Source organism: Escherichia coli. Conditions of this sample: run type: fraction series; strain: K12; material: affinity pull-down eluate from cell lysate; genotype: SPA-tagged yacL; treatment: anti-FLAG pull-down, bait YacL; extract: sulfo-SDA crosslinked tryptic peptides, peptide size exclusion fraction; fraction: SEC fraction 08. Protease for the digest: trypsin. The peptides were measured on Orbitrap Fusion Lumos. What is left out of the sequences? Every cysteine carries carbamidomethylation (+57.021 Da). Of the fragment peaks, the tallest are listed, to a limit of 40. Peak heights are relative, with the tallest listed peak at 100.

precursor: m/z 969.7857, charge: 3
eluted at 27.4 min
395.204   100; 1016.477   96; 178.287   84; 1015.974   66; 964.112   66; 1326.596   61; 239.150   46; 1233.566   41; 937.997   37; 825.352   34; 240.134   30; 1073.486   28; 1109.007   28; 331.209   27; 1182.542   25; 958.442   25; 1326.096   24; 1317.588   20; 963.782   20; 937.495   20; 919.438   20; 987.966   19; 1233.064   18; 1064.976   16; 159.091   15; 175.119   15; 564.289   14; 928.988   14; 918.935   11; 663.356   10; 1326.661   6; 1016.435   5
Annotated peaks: y3 (395.204) | y17(2+) iso1 (1016.477) | y17(2+) (1015.974) | p-NH3(3+) (964.112) | y23(2+) iso1 (1326.596) | b2-H2O (239.150) | y21(2+) iso1 (1233.566) | y6 (825.352) | b2-NH3 (240.134) | y18(2+) (1073.486) | y19(2+) (1109.007) | y20(2+) (1182.542) | y23(2+) (1326.096) | y23-NH3(2+) (1317.588) | p-H2O(3+) (963.782) | y15(2+) iso1 (919.438) | y21(2+) (1233.064) | y18-NH3(2+) (1064.976) | imm(W) (159.091) | y1 (175.119) | y15(2+) (918.935)
Putative peptide: QKGETFADGHGQLLNTNRDWEDGYR
Confidence: fairly confident, 90%
Formula: C124H183N39O43
Mass error: +0.7 ppm
Matched intensity: 75%
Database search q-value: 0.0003
From protein: Respiratory nitrate reductase 1 alpha chain (narG, P09152)
Taxon: Escherichia coli
Residues whose order the peaks leave open: Q1-K2, G3-E4, G9-H10, G11-D19, W20-D22, G23-Y24